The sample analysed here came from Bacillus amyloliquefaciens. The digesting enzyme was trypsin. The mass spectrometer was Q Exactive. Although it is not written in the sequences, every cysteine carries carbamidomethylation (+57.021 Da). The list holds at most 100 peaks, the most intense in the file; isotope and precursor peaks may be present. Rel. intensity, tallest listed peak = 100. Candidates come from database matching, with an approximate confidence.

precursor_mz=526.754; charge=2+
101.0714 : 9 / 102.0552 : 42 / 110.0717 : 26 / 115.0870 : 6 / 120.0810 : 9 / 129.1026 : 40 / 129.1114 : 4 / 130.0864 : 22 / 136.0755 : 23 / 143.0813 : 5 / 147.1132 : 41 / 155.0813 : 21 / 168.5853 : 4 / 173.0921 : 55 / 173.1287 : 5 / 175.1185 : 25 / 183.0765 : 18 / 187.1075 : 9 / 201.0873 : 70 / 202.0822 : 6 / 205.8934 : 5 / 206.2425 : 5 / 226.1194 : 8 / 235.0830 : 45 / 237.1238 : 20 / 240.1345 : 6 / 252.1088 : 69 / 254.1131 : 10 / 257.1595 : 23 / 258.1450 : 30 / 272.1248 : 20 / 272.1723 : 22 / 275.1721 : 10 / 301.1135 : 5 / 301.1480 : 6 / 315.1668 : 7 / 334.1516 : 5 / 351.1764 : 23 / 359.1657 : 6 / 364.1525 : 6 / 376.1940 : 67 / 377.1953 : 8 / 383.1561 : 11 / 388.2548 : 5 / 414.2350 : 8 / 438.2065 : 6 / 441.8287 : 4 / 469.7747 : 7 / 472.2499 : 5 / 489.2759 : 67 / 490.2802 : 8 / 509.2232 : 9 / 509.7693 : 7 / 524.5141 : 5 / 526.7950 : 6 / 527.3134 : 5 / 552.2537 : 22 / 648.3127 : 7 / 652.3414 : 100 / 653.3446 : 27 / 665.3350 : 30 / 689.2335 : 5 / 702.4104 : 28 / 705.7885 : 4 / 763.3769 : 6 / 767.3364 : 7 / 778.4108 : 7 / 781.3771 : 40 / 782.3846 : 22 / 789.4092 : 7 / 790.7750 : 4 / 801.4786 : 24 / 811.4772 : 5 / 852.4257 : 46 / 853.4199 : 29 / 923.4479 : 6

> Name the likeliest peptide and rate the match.
EAAEYISNR
Conf.: 99%
Alternatives: nothing close

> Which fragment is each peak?
y1 +R: 175.1185
y3 +SN: 376.1940
y4 +I: 489.2759
y5 +Y: 652.3414
y6 +E: 781.3771
y7 +A: 852.4257
y8 +A: 923.4479
b2 +EA: 201.0873
b3 +A: 272.1248
y3-NH3: 359.1657
y4-NH3: 472.2499
y6-H2O: 763.3769
b2-H2O: 183.0765
b3-H2O: 254.1131
b4-H2O: 383.1561
a1: 102.0552
a2: 173.0921
int AA-CO: 115.0870
int AA: 143.0813
int SN: 202.0822
int ISN: 315.1668
int AEY: 364.1525
Y immonium: 136.0755
y3 iso1: 377.1953
y4 iso1: 490.2802
y5 iso1: 653.3446
y6 iso1: 782.3846
Another precursor seems to contribute: NHVSNILQK/2 at m/z 526.80, with y1 147.1132, b2 252.1088, y2 275.1721, b3 351.1764, y3 388.2548, b4 438.2065, b5 552.2537, b6 665.3350, y6 702.4104, y7 801.4786